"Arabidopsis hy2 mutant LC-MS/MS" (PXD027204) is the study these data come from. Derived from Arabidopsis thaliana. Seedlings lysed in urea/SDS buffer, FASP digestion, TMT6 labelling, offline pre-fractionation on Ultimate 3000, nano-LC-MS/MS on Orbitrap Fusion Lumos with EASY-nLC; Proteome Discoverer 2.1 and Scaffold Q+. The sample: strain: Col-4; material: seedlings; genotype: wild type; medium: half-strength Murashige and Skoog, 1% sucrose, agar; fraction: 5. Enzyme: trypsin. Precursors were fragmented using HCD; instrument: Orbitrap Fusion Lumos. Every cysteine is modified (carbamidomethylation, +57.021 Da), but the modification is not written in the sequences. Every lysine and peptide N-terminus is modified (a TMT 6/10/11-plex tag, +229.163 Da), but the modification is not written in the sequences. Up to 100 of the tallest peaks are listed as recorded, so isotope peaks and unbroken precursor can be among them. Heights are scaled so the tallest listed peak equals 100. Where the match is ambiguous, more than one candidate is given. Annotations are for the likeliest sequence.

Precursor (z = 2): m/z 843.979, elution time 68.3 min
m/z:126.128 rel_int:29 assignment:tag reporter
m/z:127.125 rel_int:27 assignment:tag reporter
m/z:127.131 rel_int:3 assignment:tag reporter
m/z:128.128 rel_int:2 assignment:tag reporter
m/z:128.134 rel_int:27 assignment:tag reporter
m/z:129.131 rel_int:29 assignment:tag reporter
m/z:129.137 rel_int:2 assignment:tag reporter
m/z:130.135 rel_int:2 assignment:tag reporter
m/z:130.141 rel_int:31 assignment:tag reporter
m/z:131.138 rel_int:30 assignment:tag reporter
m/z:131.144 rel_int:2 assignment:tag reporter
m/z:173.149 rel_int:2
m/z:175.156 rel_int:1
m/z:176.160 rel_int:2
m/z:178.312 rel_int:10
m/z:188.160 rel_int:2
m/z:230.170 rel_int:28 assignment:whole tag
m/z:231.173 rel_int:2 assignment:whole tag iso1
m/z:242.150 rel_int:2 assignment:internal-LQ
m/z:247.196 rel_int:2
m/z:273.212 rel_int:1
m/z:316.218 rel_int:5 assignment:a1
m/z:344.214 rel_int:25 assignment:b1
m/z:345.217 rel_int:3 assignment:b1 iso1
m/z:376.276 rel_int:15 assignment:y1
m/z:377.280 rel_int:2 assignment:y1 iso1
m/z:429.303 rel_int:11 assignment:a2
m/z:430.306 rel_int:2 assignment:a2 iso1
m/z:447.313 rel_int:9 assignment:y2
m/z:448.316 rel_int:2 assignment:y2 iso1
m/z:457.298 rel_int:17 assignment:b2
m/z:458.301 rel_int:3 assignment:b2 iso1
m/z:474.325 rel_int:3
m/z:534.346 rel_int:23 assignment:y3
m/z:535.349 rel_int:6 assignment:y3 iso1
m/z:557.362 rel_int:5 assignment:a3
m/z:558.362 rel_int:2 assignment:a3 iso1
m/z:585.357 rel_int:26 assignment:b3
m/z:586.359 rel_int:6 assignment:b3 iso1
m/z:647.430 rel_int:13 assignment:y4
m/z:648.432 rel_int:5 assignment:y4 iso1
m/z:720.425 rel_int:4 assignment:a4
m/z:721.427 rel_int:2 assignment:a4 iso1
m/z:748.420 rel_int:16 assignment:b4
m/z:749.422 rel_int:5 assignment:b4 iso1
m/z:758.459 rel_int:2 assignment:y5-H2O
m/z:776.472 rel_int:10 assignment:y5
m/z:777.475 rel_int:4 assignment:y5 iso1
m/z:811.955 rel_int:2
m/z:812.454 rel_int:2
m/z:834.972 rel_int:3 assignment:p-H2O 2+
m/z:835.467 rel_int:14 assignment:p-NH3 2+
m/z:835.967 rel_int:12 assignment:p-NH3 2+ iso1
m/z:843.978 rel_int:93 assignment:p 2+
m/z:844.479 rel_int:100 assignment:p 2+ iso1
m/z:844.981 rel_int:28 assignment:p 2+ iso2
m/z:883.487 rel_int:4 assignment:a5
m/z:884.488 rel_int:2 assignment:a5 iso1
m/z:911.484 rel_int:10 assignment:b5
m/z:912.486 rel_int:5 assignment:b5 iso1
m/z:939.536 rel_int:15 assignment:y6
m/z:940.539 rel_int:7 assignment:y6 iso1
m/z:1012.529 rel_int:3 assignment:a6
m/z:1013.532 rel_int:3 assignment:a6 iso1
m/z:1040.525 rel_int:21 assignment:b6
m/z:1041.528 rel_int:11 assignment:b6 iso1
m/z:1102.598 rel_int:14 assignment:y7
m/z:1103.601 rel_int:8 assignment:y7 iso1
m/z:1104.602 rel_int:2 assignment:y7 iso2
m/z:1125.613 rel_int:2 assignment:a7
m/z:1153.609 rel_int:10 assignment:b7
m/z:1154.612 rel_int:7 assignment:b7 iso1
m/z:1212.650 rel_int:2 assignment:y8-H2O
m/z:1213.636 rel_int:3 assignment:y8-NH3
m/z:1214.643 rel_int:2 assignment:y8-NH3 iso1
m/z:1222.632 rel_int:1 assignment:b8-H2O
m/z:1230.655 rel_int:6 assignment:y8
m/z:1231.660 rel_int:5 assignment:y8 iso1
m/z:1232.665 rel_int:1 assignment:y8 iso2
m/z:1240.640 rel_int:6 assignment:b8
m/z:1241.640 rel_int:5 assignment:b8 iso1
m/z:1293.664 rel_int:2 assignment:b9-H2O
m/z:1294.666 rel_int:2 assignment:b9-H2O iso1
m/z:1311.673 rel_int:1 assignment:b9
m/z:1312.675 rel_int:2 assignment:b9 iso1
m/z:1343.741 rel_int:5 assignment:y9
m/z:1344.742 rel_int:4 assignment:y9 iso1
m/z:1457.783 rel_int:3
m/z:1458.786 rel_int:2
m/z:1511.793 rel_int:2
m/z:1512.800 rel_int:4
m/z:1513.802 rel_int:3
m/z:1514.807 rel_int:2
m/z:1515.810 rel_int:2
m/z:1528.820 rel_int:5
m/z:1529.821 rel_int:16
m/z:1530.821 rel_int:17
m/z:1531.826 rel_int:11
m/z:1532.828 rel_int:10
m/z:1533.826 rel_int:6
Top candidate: NLQYYEISAK (confidence 99%)
Mods: only the fixed ones; Chemical formula: C72[13C]8H125N15[15N]2O22; Monoisotopic mass: 1685.9394 Da; Intensity explained: 89%; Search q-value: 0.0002; Precursor neutral mass: 1685.943 Da